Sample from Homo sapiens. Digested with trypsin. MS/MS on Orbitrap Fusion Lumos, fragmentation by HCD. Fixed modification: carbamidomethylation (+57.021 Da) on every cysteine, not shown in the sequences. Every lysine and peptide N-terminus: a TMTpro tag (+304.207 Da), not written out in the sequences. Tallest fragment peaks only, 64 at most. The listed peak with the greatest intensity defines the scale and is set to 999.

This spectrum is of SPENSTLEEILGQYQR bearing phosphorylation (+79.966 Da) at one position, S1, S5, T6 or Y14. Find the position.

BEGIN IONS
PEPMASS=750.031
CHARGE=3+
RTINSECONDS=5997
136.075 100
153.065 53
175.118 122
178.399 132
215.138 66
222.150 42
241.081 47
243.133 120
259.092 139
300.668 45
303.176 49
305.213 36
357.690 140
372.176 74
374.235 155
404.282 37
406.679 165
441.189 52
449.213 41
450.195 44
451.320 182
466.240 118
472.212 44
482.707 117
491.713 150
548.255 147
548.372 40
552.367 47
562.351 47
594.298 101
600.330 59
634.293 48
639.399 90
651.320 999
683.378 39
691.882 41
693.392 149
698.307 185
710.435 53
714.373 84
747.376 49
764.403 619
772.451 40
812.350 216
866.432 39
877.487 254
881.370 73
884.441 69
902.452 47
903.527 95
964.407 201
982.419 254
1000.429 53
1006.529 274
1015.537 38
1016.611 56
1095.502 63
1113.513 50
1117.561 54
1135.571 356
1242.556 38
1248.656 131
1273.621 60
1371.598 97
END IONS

Localized to S1: S(ph)PENSTLEEILGQYQR. The site that agrees with b1 at 472.212, b3 at 698.307 and b4 at 812.350 is S1 and not S5. On the basis of b1 at 472.212, b3 at 698.307 and b4 at 812.350, the site that fits is S1, not T6. The fragment evidence, y5 at 651.320, y6 at 764.403 and y9 at 1135.571, agrees with S1 but not with Y14.

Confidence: 99%
Annotated peaks: 136.075 is imm(Y), 175.118 is y1, 215.138 is int TL, 241.081 is int EE-H2O, 243.133 is int LE, 259.092 is int EE, 303.176 is y2, 305.213 is intact tag, 372.176 is int LEE, 449.213 is y3-NH3, 466.240 is y3, 472.212 is b1, 594.298 is y4, 600.330 is b3-H3PO4, 634.293 is y5-NH3, 651.320 is y5, 698.307 is b3, 714.373 is b4-H3PO4, 747.376 is y6-NH3, 764.403 is y6, 812.350 is b4, 877.487 is y7, 881.370 is b5-H2O, 902.452 is b6-H3PO4, 982.419 is b6-H2O, 1000.429 is b6, 1006.529 is y8, 1015.537 is b7-H3PO4, 1095.502 is b7-H2O, 1113.513 is b7, 1117.561 is y9-H2O, 1135.571 is y9, 1242.556 is b8, 1248.656 is y10, 1273.621 is b9-H3PO4, 1371.598 is b9